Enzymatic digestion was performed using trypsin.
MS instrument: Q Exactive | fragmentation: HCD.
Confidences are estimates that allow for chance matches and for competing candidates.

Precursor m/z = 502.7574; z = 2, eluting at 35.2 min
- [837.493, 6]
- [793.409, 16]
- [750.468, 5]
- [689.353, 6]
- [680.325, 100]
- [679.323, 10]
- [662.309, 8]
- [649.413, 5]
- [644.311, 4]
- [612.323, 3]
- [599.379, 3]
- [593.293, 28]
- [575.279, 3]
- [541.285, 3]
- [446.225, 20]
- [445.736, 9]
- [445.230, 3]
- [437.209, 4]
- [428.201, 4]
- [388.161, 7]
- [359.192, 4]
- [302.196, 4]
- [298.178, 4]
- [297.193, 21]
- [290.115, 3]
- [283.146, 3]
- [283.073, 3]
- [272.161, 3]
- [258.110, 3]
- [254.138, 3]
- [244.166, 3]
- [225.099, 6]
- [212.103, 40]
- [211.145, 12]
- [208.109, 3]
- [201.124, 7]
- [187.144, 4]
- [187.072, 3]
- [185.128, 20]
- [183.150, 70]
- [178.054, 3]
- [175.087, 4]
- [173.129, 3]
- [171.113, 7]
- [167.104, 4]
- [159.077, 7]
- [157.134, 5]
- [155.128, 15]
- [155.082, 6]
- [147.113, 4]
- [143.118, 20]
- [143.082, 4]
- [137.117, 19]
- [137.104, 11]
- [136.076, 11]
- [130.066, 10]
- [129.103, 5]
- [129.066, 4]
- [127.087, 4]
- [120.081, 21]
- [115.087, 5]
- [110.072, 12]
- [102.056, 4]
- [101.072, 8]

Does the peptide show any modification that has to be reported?
Yes. Modification(s): a heavy SILAC label on R10.

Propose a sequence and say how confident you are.
* GGPISFSSSR(+10) (prob. 99%)

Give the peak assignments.
680.325 = y6 | 183.150 = internal PI-CO | 212.103 = b3 | 593.293 = y5 | 120.081 = imm. F | 446.225 = y4 | 185.128 = y1 | 793.409 = y7 | 211.145 = internal PI | 445.736 = y8++ | 662.309 = y6-H2O | 201.124 = internal IS | 155.082 = internal GP | 298.178 = internal PIS | 359.192 = y3 | 127.087 = internal GP-CO | 173.129 = internal IS-CO | 272.161 = y2 | 575.279 = y5-H2O

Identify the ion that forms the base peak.
m/z 680.325: y6, the last 6 residues (SFSSSR), charge 1+.

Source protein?
Myosin-10 (MYH10, P35580, Homo sapiens), residues 1931 to 1940.